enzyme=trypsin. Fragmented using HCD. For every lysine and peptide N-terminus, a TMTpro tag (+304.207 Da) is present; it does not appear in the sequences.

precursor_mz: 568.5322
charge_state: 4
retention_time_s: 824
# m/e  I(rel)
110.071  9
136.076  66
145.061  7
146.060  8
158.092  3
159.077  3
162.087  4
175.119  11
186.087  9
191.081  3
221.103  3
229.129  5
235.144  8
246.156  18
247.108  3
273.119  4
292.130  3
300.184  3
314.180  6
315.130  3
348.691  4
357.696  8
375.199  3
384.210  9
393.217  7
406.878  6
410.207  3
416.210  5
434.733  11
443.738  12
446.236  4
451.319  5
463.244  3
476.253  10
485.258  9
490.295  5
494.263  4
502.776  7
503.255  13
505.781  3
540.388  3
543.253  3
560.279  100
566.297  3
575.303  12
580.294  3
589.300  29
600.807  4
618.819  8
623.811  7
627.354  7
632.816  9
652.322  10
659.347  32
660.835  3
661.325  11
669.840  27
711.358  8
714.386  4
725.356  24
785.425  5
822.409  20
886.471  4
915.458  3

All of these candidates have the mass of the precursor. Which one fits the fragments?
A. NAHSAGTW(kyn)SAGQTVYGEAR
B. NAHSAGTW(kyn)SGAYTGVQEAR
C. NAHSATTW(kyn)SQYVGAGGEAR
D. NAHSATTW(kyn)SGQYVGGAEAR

Best fit: D
A count of matched b and y ions gives 10 for A, 12 for B, 16 for C and 22 for D.

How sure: probable, 90%
Peak identities:
mz,ion
110.071,immonium H
136.076,immonium Y
145.061,int(SG)
158.092,y1-NH3
159.077,int(SA)
175.119,y1
186.087,int(GQ)
229.129,y2-NH3
246.156,y2
273.119,int(SGQ)
292.130,int(TW(kyn))
314.180,b3^2+
315.130,int(GGAE)
348.691,b4-H2O^2+
357.696,b4^2+
375.199,y3
384.210,b5-H2O^2+
393.217,b5^2+
434.733,b6-H2O^2+
443.738,b6^2+
446.236,y4
485.258,b7-H2O^2+
490.295,b2
494.263,b7^2+
503.255,y5
543.253,y6-NH3
560.279,y6
580.294,b8-H2O^2+
589.300,b8^2+
623.811,b9-H2O^2+
627.354,b3
632.816,b9^2+
652.322,b10-H2O^2+
659.347,y7
661.325,b10^2+
714.386,b4
725.356,b11^2+
785.425,b5
822.409,y8
886.471,b6